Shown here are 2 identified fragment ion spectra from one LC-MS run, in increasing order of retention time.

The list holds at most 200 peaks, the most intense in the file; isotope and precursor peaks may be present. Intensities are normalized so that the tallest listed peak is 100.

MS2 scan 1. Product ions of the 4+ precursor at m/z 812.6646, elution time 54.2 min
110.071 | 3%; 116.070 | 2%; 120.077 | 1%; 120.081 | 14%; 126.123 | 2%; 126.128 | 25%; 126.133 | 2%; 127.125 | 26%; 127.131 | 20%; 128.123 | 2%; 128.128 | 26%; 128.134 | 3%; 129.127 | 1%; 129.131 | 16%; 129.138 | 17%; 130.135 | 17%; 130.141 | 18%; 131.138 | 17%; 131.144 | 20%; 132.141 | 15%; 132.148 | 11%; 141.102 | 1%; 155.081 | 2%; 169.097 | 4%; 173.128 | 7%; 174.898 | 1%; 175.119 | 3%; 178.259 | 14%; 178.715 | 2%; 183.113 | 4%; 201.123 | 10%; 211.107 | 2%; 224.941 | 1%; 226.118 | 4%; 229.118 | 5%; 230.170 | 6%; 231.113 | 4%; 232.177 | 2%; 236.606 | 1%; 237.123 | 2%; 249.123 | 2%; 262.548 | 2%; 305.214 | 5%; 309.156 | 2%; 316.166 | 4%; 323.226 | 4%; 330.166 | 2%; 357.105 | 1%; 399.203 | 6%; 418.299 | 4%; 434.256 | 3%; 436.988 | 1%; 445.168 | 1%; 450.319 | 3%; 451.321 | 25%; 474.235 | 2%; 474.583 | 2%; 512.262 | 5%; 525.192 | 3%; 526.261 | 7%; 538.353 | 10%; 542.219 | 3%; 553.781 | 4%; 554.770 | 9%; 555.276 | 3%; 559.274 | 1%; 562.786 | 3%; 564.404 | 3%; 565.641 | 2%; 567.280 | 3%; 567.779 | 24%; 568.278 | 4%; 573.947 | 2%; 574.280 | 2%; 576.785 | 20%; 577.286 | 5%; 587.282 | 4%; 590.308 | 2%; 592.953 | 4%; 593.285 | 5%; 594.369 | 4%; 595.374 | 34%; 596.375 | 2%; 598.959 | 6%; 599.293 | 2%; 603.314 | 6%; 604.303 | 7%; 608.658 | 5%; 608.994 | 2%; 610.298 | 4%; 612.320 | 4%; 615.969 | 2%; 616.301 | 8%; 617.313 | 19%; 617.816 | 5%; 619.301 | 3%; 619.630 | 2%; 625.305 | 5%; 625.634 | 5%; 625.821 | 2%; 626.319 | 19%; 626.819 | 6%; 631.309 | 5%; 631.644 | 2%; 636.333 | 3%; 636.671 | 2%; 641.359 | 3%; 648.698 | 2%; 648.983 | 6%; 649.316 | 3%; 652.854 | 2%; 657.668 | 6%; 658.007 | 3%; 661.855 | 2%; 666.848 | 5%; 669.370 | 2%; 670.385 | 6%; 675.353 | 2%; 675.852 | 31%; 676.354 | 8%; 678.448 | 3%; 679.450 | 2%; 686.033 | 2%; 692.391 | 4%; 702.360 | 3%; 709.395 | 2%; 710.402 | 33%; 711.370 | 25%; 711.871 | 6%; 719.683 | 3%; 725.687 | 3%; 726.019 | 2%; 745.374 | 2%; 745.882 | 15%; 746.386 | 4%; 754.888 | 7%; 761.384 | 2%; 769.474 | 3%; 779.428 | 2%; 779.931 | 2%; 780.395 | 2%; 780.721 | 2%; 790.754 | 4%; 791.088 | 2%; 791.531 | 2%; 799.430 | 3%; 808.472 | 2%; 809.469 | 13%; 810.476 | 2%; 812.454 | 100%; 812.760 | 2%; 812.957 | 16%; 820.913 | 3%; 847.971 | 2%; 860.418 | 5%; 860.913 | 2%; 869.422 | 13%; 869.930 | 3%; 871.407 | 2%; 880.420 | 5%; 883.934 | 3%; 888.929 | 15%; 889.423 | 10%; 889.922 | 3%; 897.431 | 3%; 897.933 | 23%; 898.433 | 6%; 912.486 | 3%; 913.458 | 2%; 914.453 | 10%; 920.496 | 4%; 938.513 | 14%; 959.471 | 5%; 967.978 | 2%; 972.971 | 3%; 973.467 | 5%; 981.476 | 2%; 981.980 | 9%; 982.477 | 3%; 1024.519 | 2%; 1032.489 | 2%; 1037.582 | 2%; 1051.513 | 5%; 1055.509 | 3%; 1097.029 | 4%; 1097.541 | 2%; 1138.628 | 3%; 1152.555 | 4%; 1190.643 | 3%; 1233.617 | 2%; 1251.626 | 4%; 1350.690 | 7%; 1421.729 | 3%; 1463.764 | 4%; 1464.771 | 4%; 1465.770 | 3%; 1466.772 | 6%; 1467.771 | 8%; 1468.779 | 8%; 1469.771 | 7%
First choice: [TMTpro]-LHDEDHTVVASNN[Deamidated]GPAFTVEVDGSK[TMTpro]
Match confidence: 90%
Runners-up: [TMTpro]-LHDEDHTVVASN[Deamidated]NGPAFTVEVDGSK[TMTpro] [10%]
Cleavages seen: 22 of 24 | Protein: Propionyl-CoA carboxylase alpha chain, mitochondrial (Pcca, Q91ZA3) | Position in protein: 561-585 | Measured neutral mass: 3246.629 Da
Matched peaks for the leading candidate:
| m/z | ion |
|---|---|
| 595.374 | y3+ |
| 710.402 | y4+ |
| 675.852 | b9++ |
| 127.125 | reporter |
| 128.128 | reporter |
| 451.321 | y1+ |
| 711.370 | b10++ |
| 126.128 | reporter |
| 567.779 | b7-H2O++ |
| 897.933 | b14++ |
| 131.144 | reporter |
| 127.131 | reporter |
| 576.785 | b7++ |
| 626.319 | b8++ |
| 617.313 | b8-H2O++ |
| 130.141 | reporter |
| 129.138 | reporter |
| 131.138 | reporter |
| 130.135 | reporter |
| 129.131 | reporter |
| 888.929 | b14-H2O++ |
| 745.882 | b11-H2O++ |
| 132.141 | reporter |
| 120.081 | immonium F |
| 938.513 | y6+ |
| 809.469 | y5+ |
| 869.422 | b13++ |
| 132.148 | reporter |
| 538.353 | y2+ |
| 914.453 | b5+ |
| 201.123 | internal TV |
| 889.423 | b14-H2O++ M+1 |
| 981.980 | b16++ |
| 676.354 | b9++ M+1 |
| 526.261 | b6++ |
| 754.888 | b11++ |
| 1350.690 | b9+ |
| 173.128 | internal TV-CO |
| 898.433 | b14++ M+1 |
| 711.871 | b10++ M+1 |
| 626.819 | b8++ M+1 |
| 670.385 | b3+ |
| 598.959 | b14+++ |
| 617.816 | b8-H2O++ M+1 |
| 305.214 | intact tag |
| 577.286 | b7++ M+1 |
| 973.467 | b16-NH3++ |
| 631.309 | b15+++ |
| 1051.513 | b6+ |
| 666.848 | b9-H2O++ |
| 860.418 | b13-H2O++ |
| 229.118 | internal VE |
| 1251.626 | b8+ |
| 746.386 | b11-H2O++ M+1 |
| 231.113 | internal FT-H2O |
| 692.391 | y4-H2O+ |
| 418.299 | b1+ |
| 1152.555 | b7+ |
| 169.097 | internal PA |
| 226.118 | internal GPA |
| 568.278 | b7-H2O++ M+1 |
| 316.166 | internal PAF |
| 183.113 | internal TV-H2O |
| 920.496 | y6-H2O+ |
| 1097.029 | b18-H2O++ |
| 1055.509 | b17++ |
| 110.071 | immonium H |
| 1421.729 | b10+ |
| 982.477 | b16++ M+1 |
| 702.360 | b10-H2O++ |
| 128.134 | reporter |
| 799.430 | b4+ |
| 972.971 | b16-H2O++ |
| 889.922 | b14-H2O++ M+2 |
| 1138.628 | y8+ |
| 869.930 | b13++ M+1 |
| 474.583 | b10+++ |
| 599.293 | b14+++ M+1 |
| 596.375 | y3+ M+1 |
| 249.123 | internal FT |
| 1037.582 | y7+ |
| 1233.617 | b8-H2O+ |
| 211.107 | internal VE-H2O |
| 860.913 | b13-H2O++ M+1 |
| 330.166 | internal TVE |
| 128.123 | reporter |
| 810.476 | y5+ M+1 |
| 155.081 | internal GP |
| 631.644 | b15+++ M+1 |
| 126.123 | reporter |
| 126.133 | reporter |
| 141.102 | internal PA-CO |
| 129.127 | reporter |

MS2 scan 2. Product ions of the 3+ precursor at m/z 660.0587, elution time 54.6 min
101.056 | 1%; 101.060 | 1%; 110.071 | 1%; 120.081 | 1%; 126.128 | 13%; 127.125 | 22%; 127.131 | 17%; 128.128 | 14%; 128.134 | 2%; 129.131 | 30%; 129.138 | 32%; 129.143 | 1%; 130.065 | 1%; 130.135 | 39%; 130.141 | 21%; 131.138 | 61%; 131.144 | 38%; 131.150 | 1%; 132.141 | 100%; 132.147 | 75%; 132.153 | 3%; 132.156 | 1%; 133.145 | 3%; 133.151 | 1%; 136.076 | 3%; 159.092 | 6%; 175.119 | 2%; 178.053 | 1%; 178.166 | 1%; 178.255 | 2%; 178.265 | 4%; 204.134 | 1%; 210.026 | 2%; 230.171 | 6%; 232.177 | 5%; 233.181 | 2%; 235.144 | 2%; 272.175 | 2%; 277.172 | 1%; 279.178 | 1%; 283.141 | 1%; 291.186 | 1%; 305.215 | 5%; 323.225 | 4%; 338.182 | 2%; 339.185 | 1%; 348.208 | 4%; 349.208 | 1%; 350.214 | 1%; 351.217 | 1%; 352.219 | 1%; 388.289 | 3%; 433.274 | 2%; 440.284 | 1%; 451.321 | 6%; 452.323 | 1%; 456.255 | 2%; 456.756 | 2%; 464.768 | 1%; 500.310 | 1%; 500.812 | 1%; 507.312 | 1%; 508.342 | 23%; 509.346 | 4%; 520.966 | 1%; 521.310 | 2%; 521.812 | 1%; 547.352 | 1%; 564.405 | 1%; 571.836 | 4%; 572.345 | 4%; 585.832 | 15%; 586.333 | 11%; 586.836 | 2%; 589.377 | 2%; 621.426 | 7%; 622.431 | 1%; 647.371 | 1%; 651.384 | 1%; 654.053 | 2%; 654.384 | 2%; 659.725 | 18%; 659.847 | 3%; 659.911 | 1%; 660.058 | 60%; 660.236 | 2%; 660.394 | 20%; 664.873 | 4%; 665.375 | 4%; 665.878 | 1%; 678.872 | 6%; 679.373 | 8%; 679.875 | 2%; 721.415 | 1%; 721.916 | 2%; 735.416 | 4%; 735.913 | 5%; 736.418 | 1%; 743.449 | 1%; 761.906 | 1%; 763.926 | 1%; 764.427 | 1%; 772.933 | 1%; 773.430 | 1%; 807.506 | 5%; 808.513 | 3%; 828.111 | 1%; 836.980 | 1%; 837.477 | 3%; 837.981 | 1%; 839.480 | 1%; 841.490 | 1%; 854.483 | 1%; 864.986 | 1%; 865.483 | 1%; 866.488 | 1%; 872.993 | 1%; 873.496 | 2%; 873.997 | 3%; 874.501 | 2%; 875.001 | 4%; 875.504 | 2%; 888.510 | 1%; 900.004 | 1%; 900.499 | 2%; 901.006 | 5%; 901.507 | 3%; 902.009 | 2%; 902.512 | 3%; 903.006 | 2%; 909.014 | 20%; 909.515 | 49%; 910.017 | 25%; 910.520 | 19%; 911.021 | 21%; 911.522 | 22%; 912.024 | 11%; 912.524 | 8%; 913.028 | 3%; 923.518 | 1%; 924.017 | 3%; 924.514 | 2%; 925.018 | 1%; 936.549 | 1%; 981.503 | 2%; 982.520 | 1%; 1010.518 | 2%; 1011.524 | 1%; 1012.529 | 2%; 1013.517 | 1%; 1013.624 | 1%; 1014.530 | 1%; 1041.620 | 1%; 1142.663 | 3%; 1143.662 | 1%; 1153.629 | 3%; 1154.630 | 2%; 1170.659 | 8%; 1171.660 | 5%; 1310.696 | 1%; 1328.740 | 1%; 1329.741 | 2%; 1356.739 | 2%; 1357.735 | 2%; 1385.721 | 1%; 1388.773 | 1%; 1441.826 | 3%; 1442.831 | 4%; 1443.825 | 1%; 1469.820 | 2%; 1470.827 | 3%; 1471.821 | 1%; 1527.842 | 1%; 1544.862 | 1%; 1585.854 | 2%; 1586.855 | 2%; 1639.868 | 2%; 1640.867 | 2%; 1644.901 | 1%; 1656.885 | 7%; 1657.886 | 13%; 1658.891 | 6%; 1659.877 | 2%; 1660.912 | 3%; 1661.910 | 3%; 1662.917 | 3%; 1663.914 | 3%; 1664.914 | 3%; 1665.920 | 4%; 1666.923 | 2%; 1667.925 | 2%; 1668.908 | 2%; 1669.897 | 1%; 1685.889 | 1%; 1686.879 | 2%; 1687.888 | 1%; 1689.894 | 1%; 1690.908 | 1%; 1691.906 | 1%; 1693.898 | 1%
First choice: [TMTpro]-QRPGQGLEWIGK[TMTpro] isolated at M+1
Match confidence: 99%
Runners-up: none
Cleavages seen: 9 of 11 | Measured neutral mass: 1977.154 Da (M+1 peak)
Matched peaks:
| m/z | ion |
|---|---|
| 132.141 | reporter |
| 132.147 | reporter |
| 131.138 | reporter |
| 660.058 | p+++ M+1 |
| 130.135 | reporter |
| 131.144 | reporter |
| 129.138 | reporter |
| 129.131 | reporter |
| 508.342 | y2+ |
| 127.125 | reporter |
| 130.141 | reporter |
| 660.394 | p+++ M+2 |
| 659.725 | p+++ |
| 127.131 | reporter |
| 585.832 | b8++ |
| 128.128 | reporter |
| 126.128 | reporter |
| 586.333 | b8++ M+1 |
| 679.373 | b9++ M+1 |
| 1170.659 | b8+ |
| 621.426 | y3+ |
| 678.872 | b9++ |
| 451.321 | y1+ |
| 159.092 | immonium W |
| 305.215 | intact tag |
| 807.506 | y4+ |
| 1171.660 | b8+ M+1 |
| 735.913 | b10++ M+1 |
| 509.346 | y2+ M+1 |
| 572.345 | b2-NH3+ |
| 735.416 | b10++ |
| 1442.831 | a10+ M+1 |
| 133.145 | reporter |
| 132.153 | reporter |
| 1441.826 | a10+ |
| 1153.629 | b8-NH3+ |
| 1142.663 | a8+ |
| 1470.827 | b10+ M+1 |
| 808.513 | y4+ M+1 |
| 456.255 | b6-NH3++ |
| 128.134 | reporter |
| 589.377 | b2+ |
| 586.836 | b8++ M+2 |
| 1356.739 | b9+ |
| 433.274 | b1+ |
| 1469.820 | b10+ |
| 654.053 | p-NH3+++ |
| 1357.735 | b9+ M+1 |
| 679.875 | b9++ M+2 |
| 456.756 | b6-NH3++ M+1 |
| 1154.630 | b8-NH3+ M+1 |
| 1329.741 | a9+ M+1 |
| 654.384 | p-NH3+++ M+1 |
| 521.310 | b7++ |
| 622.431 | y3+ M+1 |
| 133.151 | reporter |
| 764.427 | y11-NH3++ |
| 936.549 | y5+ |
| 1328.740 | a9+ |
| 1013.624 | a7+ |
| 131.150 | reporter |
| 521.812 | b7++ M+1 |
| 736.418 | b10++ M+2 |
| 1143.662 | a8+ M+1 |
| 464.768 | b6++ |
| 1041.620 | b7+ |
| 1443.825 | a10+ M+2 |
| 743.449 | b4+ |
| 1471.821 | b10+ M+2 |
| 283.141 | internal PGQ |
| 854.483 | b5-NH3+ |
| 129.143 | reporter |
| 763.926 | b11++ |
| 452.323 | y1+ M+1 |

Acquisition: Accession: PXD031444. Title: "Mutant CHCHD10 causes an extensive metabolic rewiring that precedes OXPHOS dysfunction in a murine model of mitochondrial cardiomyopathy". The sample was taken from Mus musculus. The sample: material: heart. Protein digestion was performed with trypsin. Recorded with HCD fragmentation (instrument: Orbitrap Fusion Lumos).